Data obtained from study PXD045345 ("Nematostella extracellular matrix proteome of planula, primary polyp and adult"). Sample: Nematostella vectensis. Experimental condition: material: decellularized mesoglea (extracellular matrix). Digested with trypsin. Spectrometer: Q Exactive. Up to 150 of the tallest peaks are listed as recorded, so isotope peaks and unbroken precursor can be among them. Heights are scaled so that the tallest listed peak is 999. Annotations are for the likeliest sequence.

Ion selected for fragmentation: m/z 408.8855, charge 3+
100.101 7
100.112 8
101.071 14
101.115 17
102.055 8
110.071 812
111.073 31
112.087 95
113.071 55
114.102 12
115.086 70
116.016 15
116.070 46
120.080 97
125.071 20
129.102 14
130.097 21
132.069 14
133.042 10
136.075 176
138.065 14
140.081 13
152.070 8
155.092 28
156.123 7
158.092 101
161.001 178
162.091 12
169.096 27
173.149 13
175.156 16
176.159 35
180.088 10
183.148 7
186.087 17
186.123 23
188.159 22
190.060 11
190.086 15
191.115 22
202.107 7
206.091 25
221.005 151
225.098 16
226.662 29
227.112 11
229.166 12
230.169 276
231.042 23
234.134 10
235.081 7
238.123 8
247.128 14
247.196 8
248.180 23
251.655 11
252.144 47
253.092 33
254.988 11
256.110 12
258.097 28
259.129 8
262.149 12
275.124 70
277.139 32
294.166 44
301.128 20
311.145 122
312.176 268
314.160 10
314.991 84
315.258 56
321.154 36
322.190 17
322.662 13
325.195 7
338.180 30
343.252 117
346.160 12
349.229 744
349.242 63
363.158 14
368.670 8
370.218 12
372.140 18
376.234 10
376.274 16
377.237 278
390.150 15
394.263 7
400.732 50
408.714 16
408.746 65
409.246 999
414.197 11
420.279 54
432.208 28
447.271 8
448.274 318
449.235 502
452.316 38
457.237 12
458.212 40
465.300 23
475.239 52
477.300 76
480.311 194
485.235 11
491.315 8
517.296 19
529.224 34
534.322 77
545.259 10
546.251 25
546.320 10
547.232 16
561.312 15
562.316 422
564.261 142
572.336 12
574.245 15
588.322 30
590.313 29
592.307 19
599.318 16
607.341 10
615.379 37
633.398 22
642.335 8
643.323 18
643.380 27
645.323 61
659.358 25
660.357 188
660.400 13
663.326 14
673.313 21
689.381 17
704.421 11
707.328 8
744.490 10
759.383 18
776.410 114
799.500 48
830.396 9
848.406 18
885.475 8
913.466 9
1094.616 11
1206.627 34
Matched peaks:
  312.176 y2
  449.235 y3
  564.261 y4
  663.326 y5
  848.406 y7
  377.237 b1
  448.274 b2
  562.316 b3
  776.410 b5
  913.466 b6
  457.237 b6 2+
  158.092 y1-NH3
  294.166 y2-H2O
  432.208 y3-NH3
  546.251 y4-H2O
  547.232 y4-NH3
  645.323 y5-H2O
  830.396 y7-H2O
  759.383 b5-NH3
  349.242 a1
  420.279 a2
  534.322 a3
  885.475 a6
  186.087 int AN
  225.098 int DH-CO
  247.128 int HH-CO
  253.092 int DH
  275.124 int HH
  390.150 int DHH
  110.071 H immonium
  112.087 R-NH3 immonium
  120.080 F immonium
  230.169 cleaved tag
  111.073 H immonium 13C
Possible identities:
1) (tmt)-FANVDHHR 99%
Mods: a TMT 6/10/11-plex tag on the N-terminus
Theoretical neutral mass: 1223.6362 Da
Explained intensity: 44%
Backbone bonds with an ion: 6 of 7
Protein match: G-protein coupled receptors family 1 profile domain-containing protein (NEMVEDRAFT_v1g89027, A7RPR1)
Organism: Nematostella vectensis
Measured neutral mass: 1223.635 Da
Order not fixed by the main ion series: H7-R8